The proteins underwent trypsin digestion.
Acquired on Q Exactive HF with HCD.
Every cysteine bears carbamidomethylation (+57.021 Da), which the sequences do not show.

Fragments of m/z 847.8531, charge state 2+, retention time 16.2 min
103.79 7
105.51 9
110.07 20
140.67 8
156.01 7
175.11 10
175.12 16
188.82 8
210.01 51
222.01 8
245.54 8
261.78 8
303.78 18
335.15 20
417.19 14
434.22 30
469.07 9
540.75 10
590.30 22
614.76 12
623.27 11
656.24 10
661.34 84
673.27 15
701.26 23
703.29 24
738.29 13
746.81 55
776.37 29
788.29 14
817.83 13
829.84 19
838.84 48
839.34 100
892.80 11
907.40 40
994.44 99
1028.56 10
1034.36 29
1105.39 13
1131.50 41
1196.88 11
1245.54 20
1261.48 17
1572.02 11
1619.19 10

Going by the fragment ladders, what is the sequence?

The precursor at m/z 847.8531 with charge 2+ has a neutral mass of 1693.692 Da.

For the y series, read from the C-terminus and start from water plus a proton (19.018):
y1 175.12: +156.10 = R
y2 335.15: +160.03 = C(+57.02)
y3 434.22: +99.07 = V
y5 590.30: +156.08 = a gap that fits G + V (order open)
y6 661.34: +71.04 = A
y7 776.37: +115.03 = D
y8 907.40: +131.03 = M
y9 994.44: +87.04 = S
y10 1131.50: +137.06 = H
y11 1245.54: +114.04 = N
From the end of the y ladder to the whole peptide (MH+): 449.16 = residues left unassigned

The b series goes from the N-terminus, and its starting value is a proton (1.007):
b? 701.26: +700.25 = residues left unassigned
b? 788.29: +87.03 = S
b? 1034.36: +246.07 = a gap that fits D + M (order open)
b? 1105.39: +71.03 = A
b? 1261.48: +156.09 = a gap that fits R, or G + V (order open)
End of the b ladder to MH+ - H2O: 415.21 = residues left unassigned

Putting the steps together: {449.16}NHSMDA{156.09}VCR. This is not a full sequence.

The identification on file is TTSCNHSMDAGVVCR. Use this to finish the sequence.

449.16 Da is TTSC[Carbamidomethyl], whose residues add up to 449.158.
156.09 Da is GV, whose residues add up to 156.090.
Calculated mass 1693.697 Da; observed 1693.692 Da.

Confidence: 99%
Annotation: 110.07 (immonium H); 175.11 (a_2); 175.12 (y_1); 335.15 (y_2); 417.19 (y_3-NH3); 434.22 (y_3); 590.30 (y_5); 614.76 (y_11-NH3++); 623.27 (y_11++); 661.34 (y_6); 673.27 (a_6); 701.26 (b_6); 703.29 (y_12++); 738.29 (y_13-NH3++); 746.81 (y_13++); 776.37 (y_7); 788.29 (b_7); 838.84 (prec-H2O++); 839.34 (prec-NH3++); 907.40 (y_8); 994.44 (y_9); 1034.36 (b_9); 1105.39 (b_10); 1131.50 (y_10); 1245.54 (y_11); 1261.48 (b_12)